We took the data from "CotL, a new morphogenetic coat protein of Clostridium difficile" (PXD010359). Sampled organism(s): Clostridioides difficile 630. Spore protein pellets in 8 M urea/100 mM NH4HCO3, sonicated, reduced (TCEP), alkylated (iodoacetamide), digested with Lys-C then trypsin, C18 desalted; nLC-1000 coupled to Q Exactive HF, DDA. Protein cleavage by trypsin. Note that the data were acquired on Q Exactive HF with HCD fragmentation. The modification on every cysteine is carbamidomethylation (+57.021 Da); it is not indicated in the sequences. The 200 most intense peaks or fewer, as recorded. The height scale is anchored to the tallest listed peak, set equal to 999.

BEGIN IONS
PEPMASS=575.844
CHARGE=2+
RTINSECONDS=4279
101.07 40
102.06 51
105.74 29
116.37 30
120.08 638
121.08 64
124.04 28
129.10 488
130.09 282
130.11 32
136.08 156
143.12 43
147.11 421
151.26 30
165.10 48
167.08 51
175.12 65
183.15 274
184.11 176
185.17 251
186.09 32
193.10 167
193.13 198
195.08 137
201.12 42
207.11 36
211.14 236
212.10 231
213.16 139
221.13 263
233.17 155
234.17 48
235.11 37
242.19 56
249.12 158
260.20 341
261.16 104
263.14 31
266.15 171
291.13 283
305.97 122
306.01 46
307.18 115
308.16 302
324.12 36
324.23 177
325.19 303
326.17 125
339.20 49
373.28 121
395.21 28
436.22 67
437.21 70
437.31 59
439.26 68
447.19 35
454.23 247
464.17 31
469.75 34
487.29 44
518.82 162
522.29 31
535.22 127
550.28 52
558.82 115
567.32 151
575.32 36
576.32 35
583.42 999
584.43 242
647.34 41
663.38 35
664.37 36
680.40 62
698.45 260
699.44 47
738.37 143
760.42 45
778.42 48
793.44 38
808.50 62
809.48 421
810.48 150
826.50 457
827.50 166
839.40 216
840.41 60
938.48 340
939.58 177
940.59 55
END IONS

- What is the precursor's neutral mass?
  1149.673 Da; that is (m/z − 1.00728) times 2.

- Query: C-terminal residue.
  That is lysine (K).

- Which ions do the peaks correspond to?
  y1 147.11
y2 260.20
y3 373.28
y5 583.42
y6 698.45
y7 826.50
y8 939.58
y9 2+ 518.82
b2 212.10
b3 325.19
y1-H2O 129.10
y1-NH3 130.09
y2-H2O 242.19
y7-H2O 808.50
y7-NH3 809.48
b2-NH3 195.08
b3-H2O 307.18
b3-NH3 308.16
b4-NH3 436.22
a2 184.11
int(PL-CO) 183.15
int(PL) 211.14
int(PLI) 324.23
int(DPL) 326.17
int(PLQ) 339.20
int(PLIL) 437.31
int(DPLI) 439.26
int(PLQD) 454.23
int(PLQDPL) 664.37
Imm-Q 101.07
y1-H2O M+1 130.11
y5 M+1 584.43
y7 M+1 827.50
y8 M+1 940.59

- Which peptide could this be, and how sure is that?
  NPLQDPLILK
Posterior probability: 99%